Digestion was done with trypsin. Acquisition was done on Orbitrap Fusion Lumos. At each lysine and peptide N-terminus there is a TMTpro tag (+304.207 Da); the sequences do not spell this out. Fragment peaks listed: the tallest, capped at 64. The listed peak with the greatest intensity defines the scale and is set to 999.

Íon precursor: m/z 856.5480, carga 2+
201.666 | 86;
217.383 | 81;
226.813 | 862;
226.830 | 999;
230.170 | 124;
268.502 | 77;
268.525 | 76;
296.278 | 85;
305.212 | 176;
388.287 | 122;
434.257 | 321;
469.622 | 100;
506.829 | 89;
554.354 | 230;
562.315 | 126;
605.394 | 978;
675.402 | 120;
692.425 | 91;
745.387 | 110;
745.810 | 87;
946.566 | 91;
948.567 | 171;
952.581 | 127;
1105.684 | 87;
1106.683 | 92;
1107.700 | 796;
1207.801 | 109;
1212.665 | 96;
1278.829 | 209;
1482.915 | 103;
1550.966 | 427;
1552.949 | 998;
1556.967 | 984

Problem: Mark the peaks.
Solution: y3 605.394; y6 1207.801; y7 1278.829; b1 434.257; b3 562.315; b4 675.402; b5 1107.700; b5^2 554.354; tag ion 305.212

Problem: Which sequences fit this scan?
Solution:
#1 EAGLKPGK [near certain]

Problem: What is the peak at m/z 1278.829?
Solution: For m/z 1278.829, the assignment is y7: the last 7 residues (AGLKPGK), charge 1+.

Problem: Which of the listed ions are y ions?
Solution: y3, y6 and y7.

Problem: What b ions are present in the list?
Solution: b1, b3, b4 and b5.